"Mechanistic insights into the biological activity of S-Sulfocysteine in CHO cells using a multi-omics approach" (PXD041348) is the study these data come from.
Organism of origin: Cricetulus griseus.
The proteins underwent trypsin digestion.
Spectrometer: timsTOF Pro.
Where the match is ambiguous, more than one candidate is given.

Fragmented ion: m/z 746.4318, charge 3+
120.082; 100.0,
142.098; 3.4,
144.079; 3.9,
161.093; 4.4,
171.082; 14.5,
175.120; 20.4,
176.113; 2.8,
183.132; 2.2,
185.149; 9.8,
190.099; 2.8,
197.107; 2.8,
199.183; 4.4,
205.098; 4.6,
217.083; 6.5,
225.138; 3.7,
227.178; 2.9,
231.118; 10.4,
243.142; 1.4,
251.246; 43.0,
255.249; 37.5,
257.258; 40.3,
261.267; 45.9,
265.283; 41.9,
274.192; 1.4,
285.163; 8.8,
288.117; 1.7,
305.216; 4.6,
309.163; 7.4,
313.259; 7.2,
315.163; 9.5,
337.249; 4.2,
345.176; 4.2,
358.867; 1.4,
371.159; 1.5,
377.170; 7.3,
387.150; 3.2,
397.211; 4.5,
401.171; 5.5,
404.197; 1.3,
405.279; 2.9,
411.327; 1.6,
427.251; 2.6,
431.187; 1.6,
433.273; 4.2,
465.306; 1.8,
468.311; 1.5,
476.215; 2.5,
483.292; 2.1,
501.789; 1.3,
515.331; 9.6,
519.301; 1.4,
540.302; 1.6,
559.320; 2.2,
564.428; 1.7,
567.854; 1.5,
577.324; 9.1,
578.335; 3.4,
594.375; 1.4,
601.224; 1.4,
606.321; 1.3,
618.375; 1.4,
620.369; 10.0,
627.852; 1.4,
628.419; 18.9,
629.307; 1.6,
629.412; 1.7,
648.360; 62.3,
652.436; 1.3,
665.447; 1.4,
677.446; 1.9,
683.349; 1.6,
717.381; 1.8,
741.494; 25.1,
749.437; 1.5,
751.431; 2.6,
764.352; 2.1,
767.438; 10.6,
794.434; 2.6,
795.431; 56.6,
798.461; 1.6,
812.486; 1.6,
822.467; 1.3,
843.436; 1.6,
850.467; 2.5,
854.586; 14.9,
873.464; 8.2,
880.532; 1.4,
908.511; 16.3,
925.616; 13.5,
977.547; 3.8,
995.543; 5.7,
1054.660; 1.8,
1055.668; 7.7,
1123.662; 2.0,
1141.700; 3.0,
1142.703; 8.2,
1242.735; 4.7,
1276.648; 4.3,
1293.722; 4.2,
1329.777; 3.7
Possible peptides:
1. [TMTpro]-QSGAFLSTSEALILQLVR | 99%
Modifications: a TMTpro tag on the N-terminus | Precursor error: -0.7 ppm | Bonds covered: 15 of 17 | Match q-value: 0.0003 | Protein: Isochorismatase domain-containing protein 2A isoform X2 (LOC100767490, A0A9J7K9I8) | Protein positions: 173-190 | Taxon: Cricetulus griseus | Measured neutral mass: 2236.274 Da | Residues whose order the peaks leave open: S2-G3, Q15-L16
Assignments: 120.082 (Imm-F), 175.120 (y1), 217.083 (internal SE), 274.192 (y2), 288.117 (internal SEA), 305.216 (cleaved tag), 405.279 (a1), 433.273 (b1), 515.331 (y4), 559.320 (b3-H2O), 577.324 (b3), 620.369 (a4), 628.419 (y5), 648.360 (b4), 741.494 (y6), 767.438 (a5), 795.431 (b5), 822.467 (y15-NH3++), 854.586 (y7), 908.511 (b6), 925.616 (y8), 977.547 (b7-H2O), 995.543 (b7), 1054.660 (y9), 1123.662 (y10-H2O), 1141.700 (y10), 1242.735 (y11), 1329.777 (y12)